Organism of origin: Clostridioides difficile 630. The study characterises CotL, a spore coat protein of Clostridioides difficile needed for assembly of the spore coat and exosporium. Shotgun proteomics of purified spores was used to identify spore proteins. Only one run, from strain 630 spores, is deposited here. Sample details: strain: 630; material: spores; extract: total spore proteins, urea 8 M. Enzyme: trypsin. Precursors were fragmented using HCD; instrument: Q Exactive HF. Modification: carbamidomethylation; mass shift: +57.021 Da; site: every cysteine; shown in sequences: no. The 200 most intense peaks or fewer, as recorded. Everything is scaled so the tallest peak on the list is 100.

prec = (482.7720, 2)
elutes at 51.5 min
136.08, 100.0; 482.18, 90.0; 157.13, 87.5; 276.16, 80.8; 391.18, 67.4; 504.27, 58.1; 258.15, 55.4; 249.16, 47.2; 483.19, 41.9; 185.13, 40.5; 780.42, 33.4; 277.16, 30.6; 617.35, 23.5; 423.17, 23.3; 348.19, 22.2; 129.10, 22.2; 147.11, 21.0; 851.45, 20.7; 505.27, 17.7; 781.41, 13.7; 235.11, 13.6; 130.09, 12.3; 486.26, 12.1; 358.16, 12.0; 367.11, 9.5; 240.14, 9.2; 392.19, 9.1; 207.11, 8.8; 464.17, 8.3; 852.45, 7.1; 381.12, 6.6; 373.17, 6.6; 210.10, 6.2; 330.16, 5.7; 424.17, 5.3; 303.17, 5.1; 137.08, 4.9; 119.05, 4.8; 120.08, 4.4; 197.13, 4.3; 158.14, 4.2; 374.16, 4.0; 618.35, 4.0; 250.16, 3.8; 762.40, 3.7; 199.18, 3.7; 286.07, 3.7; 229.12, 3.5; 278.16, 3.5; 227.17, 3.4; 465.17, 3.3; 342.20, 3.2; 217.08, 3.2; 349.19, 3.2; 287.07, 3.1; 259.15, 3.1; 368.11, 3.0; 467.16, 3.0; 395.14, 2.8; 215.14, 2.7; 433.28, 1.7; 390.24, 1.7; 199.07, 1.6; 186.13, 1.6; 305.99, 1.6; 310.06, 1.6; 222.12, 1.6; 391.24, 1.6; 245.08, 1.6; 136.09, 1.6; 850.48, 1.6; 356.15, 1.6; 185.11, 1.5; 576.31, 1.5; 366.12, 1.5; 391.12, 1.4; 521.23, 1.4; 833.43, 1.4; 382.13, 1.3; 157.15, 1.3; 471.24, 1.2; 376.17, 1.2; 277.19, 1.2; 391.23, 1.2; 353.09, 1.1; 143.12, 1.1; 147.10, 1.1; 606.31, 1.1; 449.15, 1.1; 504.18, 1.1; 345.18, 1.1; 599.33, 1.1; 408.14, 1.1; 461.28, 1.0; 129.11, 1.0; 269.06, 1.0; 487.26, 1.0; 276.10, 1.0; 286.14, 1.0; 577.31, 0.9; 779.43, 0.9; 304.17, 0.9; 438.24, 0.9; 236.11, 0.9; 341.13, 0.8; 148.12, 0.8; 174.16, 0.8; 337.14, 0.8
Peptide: IAYILDEK (likely); else IAYLIEDK (unlikely)
The evidence is split between these peptides.
Neutral mass: 963.529 Da
Peak assignments, assuming the first:
y1-H2O 129.10
y1-NH3 130.09
imm(Y) 136.08
imm(Y) isotope 137.08
y1 147.11
y1 isotope 148.12
a2 157.13
a2 isotope 158.14
b2 185.13
b2 isotope 186.13
internal IL-CO 199.18
internal AY-CO 207.11
internal DE-CO 217.08
internal IL 227.17
internal LD 229.12
internal AY 235.11
internal AY isotope 236.11
internal DE 245.08
internal YI-CO 249.16
internal YI-CO isotope 250.16
y2-H2O 258.15
y2-H2O isotope 259.15
y2 276.16
internal YI 277.16
internal YI isotope 278.16
internal ILD 342.20
b3 348.19
b3 isotope 349.19
internal LDE 358.16
y3-H2O 373.17
y3-NH3 374.16
internal YIL 390.24
y3 391.18
y3 isotope 392.19
b4 461.28
internal ILDE 471.24
y4-H2O 486.26
y4-H2O isotope 487.26
y4 504.27
internal YILD 505.27
y5 617.35
y5 isotope 618.35
y6-H2O 762.40
y6 780.42
y6 isotope 781.41
y7 851.45
y7 isotope 852.45